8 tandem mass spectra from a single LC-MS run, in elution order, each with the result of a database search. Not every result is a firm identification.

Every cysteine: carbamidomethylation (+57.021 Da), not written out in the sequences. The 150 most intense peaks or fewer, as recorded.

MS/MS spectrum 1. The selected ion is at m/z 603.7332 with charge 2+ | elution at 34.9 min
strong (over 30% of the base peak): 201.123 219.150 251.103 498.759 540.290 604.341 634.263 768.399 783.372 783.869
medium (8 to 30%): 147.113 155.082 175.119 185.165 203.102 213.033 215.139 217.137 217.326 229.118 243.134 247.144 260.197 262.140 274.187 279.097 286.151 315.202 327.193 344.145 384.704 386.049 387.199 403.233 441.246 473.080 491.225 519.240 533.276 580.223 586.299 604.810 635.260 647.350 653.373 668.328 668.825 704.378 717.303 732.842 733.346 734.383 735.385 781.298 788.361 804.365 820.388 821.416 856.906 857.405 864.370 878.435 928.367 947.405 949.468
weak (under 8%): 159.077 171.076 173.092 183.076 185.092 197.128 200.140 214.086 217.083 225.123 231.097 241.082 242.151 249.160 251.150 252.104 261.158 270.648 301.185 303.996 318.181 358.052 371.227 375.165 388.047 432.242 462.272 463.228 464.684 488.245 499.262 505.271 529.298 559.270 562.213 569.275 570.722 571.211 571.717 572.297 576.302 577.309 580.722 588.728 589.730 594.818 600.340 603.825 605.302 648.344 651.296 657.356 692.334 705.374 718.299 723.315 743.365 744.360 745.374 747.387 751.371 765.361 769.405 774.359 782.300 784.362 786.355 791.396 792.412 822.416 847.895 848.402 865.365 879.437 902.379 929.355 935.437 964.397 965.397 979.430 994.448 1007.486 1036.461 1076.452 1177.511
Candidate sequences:
- DYFM(+15.99)SCPN(+0.98)R [moderate]
Matched peaks:
- y1, 175.119
- a2, 251.103
- a2 iso1, 252.104
- b2, 279.097
- y3, 387.199
- y7^2, 464.684
- y5, 634.263
- y5 iso1, 635.260
- y6-CH4SO, 717.303
- y6-CH4SO iso1, 718.299
- y6, 781.298
- y6 iso1, 782.300
- y7-CH4SO, 864.370
- y7, 928.367

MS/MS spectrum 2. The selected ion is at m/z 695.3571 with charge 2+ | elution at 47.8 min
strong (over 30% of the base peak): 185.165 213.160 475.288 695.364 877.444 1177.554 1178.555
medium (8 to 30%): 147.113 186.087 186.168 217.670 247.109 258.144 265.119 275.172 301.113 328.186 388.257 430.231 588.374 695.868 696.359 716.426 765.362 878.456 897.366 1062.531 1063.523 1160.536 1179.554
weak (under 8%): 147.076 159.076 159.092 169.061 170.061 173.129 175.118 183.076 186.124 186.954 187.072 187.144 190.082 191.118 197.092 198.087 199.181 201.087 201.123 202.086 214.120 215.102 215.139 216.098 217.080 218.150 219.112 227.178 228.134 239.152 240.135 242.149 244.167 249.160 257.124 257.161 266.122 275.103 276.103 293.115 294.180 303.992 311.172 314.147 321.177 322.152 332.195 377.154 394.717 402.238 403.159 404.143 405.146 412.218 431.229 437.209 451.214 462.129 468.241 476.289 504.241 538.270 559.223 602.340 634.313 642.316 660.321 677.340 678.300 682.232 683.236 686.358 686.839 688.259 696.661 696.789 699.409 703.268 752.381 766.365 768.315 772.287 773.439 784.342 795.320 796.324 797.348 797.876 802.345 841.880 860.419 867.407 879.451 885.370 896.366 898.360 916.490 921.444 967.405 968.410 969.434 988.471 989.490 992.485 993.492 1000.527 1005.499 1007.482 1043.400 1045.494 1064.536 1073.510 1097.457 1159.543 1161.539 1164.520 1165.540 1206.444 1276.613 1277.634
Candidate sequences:
- LVDGQCQ(+0.98)ISLQK [very high]
Formula: C58H100N16O21S
Share of listed intensity explained: 52%
Backbone bonds with an ion: 10 of 11
Matched peaks:
- y1, 147.113
- int(IS-CO), 173.129
- a2, 185.165
- int(GQ), 186.087
- a2 iso1, 186.168
- int(IS), 201.123
- b2, 213.160
- int(VD), 215.102
- int(LQ), 242.149
- y2-H2O, 257.161
- y2-NH3, 258.144
- y2, 275.172
- int(DGQ), 301.113
- b3, 328.186
- y3, 388.257
- y4, 475.288
- y4 iso1, 476.289
- y5, 588.374
- precursor-H2O^2, 686.358
- precursor-NH3^2, 686.839
- y6-H2O, 699.409
- b7-H2O, 784.342
- b7, 802.345
- y7-NH3, 860.419
- y7, 877.444
- y8-NH3, 988.471
- y8, 1005.499
- y9-NH3, 1045.494
- y9, 1062.531
- y10-H2O, 1159.543
- y10-NH3, 1160.536
- y10-NH3 iso1, 1161.539
- y10, 1177.554
- y10 iso1, 1178.555
- y10 iso2, 1179.554
- y11, 1276.613

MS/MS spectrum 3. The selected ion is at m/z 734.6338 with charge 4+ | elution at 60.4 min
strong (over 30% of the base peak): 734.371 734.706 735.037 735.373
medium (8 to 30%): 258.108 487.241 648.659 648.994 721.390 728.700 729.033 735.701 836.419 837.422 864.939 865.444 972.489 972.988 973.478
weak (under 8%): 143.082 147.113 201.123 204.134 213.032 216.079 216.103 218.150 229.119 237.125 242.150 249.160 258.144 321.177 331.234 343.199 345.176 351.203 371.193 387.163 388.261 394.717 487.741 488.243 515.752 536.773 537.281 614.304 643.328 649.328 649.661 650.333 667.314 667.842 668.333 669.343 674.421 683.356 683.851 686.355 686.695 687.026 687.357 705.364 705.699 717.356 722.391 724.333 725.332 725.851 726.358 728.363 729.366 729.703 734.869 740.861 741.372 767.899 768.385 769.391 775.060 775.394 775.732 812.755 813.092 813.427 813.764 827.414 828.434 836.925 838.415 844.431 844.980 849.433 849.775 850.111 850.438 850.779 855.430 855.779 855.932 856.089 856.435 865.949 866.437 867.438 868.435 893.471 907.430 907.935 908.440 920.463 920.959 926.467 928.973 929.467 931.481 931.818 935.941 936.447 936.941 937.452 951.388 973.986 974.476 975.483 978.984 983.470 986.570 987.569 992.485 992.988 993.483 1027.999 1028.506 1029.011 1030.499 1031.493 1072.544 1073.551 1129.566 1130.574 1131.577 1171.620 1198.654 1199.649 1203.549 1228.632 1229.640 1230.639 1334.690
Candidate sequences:
- AADLQLEM(+15.99)TQEPHKKPDPSQPLLFGK via the M+1 peak [high]
Formula: C130H208N34O41S
Share of listed intensity explained: 10%
Backbone bonds with an ion: 13 of 25
Matched peaks:
- b2, 143.082
- y1, 147.113
- y2, 204.134
- b3, 258.108
- a4, 343.199
- y3, 351.203
- b4, 371.193
- y6, 674.421
- b7, 741.372
- y20^3, 775.060
- y20^3 iso1, 775.394
- y20^3 iso2, 775.732
- y21^3, 812.755
- y21^3 iso1, 813.092
- y21^3 iso2, 813.427
- y21^3 iso3, 813.764
- y15^2, 844.980
- y24^3, 931.481
- y24^3 iso1, 931.818
- y9, 986.570
- y9 iso1, 987.569
- y11, 1198.654
- y11 iso1, 1199.649

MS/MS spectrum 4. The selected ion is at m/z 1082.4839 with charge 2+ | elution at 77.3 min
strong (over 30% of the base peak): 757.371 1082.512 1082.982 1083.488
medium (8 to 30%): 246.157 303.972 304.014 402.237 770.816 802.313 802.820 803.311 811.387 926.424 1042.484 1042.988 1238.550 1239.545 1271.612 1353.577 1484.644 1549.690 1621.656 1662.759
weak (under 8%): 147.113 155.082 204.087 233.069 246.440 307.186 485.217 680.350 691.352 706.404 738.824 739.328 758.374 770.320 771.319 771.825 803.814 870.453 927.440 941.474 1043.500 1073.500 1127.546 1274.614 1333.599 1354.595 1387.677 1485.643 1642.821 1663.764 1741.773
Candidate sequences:
- GPQLFHMDPSGTFVQ(+0.98)CDAR [moderate]
Matched peaks:
- b2, 155.082
- y2, 246.157
- b6, 680.350
- y14-NH3^2, 802.820
- b7, 811.387
- b8, 926.424
- y11, 1238.550
- y11 iso1, 1239.545
- y12, 1353.577
- y14, 1621.656

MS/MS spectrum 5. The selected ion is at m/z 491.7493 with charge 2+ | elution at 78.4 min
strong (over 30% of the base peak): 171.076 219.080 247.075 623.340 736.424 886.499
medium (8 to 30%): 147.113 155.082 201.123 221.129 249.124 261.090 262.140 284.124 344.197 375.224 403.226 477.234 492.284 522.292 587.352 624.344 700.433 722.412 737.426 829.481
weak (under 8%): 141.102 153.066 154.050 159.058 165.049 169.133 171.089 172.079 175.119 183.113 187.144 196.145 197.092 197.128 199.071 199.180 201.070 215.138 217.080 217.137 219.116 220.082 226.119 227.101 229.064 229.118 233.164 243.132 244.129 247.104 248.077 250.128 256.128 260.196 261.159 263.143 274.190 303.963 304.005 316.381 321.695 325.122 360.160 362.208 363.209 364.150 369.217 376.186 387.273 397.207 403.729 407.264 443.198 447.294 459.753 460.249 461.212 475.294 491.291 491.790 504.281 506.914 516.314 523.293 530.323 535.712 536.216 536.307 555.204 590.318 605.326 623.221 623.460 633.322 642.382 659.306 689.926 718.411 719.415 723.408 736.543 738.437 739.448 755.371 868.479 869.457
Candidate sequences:
- DMITFLDK [very high]
Formula: C44H71N9O14S
Share of listed intensity explained: 61%
Backbone bonds with an ion: 6 of 7
Matched peaks:
- y1, 147.113
- int(IT-CO), 187.144
- int(IT-H2O), 197.128
- int(LD-CO), 201.123
- int(IT), 215.138
- a2, 219.080
- a2 iso1, 220.082
- int(TF-CO), 221.129
- b2-H2O, 229.064
- int(LD), 229.118
- int(FL-CO), 233.164
- y2-H2O, 244.129
- b2, 247.075
- b2 iso1, 248.077
- int(TF), 249.124
- int(TF) iso1, 250.128
- int(FL), 261.159
- y2, 262.140
- y2 iso1, 263.143
- int(ITF-H2O), 344.197
- b3, 360.160
- int(ITF), 362.208
- int(ITF) iso1, 363.209
- y3, 375.224
- int(FLD), 376.186
- b4-H2O, 443.198
- b4, 461.212
- int(ITFL), 475.294
- int(TFLD), 477.234
- y4-H2O, 504.281
- y4, 522.292
- y4 iso1, 523.293
- y5-H2O, 605.326
- y5, 623.340
- y5 iso1, 624.344
- y6-H2O, 718.411
- y6-H2O iso1, 719.415
- y6, 736.424
- y6 iso1, 737.426

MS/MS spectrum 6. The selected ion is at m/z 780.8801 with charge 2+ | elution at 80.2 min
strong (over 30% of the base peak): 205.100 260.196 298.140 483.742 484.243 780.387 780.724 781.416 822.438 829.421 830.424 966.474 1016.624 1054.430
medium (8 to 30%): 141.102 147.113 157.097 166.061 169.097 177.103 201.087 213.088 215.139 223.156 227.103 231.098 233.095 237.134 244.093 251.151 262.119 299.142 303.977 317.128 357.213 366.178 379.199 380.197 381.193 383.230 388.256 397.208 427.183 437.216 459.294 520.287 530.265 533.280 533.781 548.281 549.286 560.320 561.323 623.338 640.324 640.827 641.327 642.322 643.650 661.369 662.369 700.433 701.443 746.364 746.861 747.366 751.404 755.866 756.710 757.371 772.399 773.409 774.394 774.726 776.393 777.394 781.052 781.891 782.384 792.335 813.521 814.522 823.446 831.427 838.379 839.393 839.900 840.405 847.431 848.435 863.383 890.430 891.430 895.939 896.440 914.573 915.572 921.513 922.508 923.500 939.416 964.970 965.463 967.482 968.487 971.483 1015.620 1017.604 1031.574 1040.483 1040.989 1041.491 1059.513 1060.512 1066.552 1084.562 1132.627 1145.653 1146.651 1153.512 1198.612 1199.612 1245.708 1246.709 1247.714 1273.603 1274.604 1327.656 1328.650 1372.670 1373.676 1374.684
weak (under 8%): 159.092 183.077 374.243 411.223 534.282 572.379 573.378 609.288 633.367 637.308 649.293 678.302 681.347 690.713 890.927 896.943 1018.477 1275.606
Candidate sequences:
- TMENYVAQFSEIK via the M+1 peak [very high]
Formula: C69H106N16O23S
Share of listed intensity explained: 14%
Backbone bonds with an ion: 9 of 12
Matched peaks:
- y1, 147.113
- a2, 205.100
- b2, 233.095
- y2, 260.196
- y9-H2O^2, 533.781
- y9-H2O^2 iso1, 534.282
- y5, 623.338
- y6, 751.404
- b7-NH3, 792.335
- y7, 822.438
- y7 iso1, 823.446
- y8, 921.513
- y8 iso1, 922.508
- y9-H2O, 1066.552
- y9, 1084.562
- b10-H2O, 1153.512
- y10, 1198.612
- y10 iso1, 1199.612
- y11, 1327.656
- y11 iso1, 1328.650

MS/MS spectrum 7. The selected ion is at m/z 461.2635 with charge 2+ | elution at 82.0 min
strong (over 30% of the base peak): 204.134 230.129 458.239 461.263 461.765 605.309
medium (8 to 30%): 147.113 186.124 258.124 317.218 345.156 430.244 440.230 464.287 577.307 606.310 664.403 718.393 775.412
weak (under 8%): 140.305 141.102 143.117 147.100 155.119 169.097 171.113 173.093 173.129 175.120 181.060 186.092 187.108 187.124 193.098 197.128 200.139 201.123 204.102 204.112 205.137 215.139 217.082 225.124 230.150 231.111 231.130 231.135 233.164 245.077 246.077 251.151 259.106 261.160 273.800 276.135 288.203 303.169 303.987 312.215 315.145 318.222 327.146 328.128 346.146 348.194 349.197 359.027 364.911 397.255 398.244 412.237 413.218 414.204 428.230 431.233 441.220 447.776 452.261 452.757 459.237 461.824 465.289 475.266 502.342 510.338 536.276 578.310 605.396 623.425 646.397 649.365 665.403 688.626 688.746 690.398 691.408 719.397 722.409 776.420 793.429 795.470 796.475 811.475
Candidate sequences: no reliable match

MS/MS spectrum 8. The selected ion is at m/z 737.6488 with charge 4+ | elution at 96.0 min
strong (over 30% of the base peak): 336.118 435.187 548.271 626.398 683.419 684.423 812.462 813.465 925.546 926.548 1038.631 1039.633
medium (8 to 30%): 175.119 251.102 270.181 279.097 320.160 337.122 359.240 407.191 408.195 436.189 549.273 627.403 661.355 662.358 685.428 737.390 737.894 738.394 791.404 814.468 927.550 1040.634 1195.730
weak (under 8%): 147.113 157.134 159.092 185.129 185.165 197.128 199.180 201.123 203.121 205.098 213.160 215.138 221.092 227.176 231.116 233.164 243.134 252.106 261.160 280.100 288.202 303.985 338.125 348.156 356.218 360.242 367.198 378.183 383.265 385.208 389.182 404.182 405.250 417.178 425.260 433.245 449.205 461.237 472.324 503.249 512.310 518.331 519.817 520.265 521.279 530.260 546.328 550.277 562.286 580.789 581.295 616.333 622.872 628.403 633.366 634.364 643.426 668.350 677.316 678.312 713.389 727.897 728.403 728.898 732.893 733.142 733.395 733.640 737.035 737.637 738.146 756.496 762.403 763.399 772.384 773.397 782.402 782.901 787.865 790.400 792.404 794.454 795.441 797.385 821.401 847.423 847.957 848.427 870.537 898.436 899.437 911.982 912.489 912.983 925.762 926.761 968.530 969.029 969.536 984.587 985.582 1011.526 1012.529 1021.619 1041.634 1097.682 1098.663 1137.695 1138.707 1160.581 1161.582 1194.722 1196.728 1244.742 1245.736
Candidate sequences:
- ELELELDRLRAENLQLLTENELHR via the M+1 peak [high]
Formula: C126H212N38O43
Share of listed intensity explained: 7%
Backbone bonds with an ion: 10 of 23
Matched peaks:
- y1, 175.119
- a2, 215.138
- b2, 243.134
- y3, 425.260
- b11-NH3^2, 661.355
- y5, 668.350
- precursor-H2O^4, 732.893
- precursor-NH3^4, 733.142
- precursor-NH3^4 iso1, 733.395
- precursor-NH3^4 iso2, 733.640
- b13-H2O^2, 782.402
- b13-H2O^2 iso1, 782.901
- b13^2, 791.404
- y6, 797.385
- b14^2, 847.957
- y7, 898.436
- y7 iso1, 899.437
- b15^2, 911.982
- b15^2 iso1, 912.489
- b15^2 iso2, 912.983
- b16^2, 968.530
- b16^2 iso1, 969.029
- b16^2 iso2, 969.536
- y8, 1011.526
- y8 iso1, 1012.529

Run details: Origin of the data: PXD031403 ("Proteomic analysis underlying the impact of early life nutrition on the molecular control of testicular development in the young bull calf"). Sampled organism(s): Bos taurus. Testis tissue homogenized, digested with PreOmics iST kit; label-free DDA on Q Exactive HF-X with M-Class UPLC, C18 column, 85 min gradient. Experimental condition: material: testes parenchyma. The digest was prepared with trypsin. How were the ions fragmented? By HCD.